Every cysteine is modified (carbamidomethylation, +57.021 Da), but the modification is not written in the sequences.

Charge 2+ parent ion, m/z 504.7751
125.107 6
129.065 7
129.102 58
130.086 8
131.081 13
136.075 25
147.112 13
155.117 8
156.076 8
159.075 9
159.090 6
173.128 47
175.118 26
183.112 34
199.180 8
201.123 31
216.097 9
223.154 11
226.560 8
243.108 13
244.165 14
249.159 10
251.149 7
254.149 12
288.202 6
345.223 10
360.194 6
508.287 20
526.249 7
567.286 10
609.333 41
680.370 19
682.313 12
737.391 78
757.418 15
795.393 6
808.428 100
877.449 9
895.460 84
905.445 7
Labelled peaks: 175.12 y1 +R, 345.22 y3 +VA, 508.29 y4 +Y, 609.33 y5 +T, 680.37 y6 +A, 737.39 y7 +G, 808.43 y8 +A, 895.46 y9 +S, 201.12 b2 +LS, 360.19 y7-H2O^2, 877.45 y9-H2O, 183.11 b2-H2O, 254.15 b3-H2O, 173.13 a2, 244.17 a3, 129.07 internal-AG, 131.08 internal-SA-CO, 159.08 internal-SA, 216.10 internal-SAG, 136.08 immonium Y
ID: LSAGATYVAR, probability 0.99
Mods: none | Formula: C44H73N13O14 | Calculated mass: 1007.5400 Da | Error: -4.3 ppm | Matched intensity: 72% | Backbone bonds with an ion: 8 of 9 | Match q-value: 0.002 | From protein: 2-oxoacid:ferredoxin oxidoreductase, beta subunit (Ferpe_1137, H9UCJ5) | Taxon: Fervidobacterium pennivorans | Measured neutral mass: 1007.536 Da | Peptide ends: one end was not made by the enzyme | Order not shown by the fragments: V8-A9

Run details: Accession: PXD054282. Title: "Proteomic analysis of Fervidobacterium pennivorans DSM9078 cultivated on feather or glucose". Sample origin: Fervidobacterium pennivorans DSM 9078. The sample: strain: DSM 9078; genome: CP003260. The protease used was trypsin. MS/MS acquired on Orbitrap Exploris 480.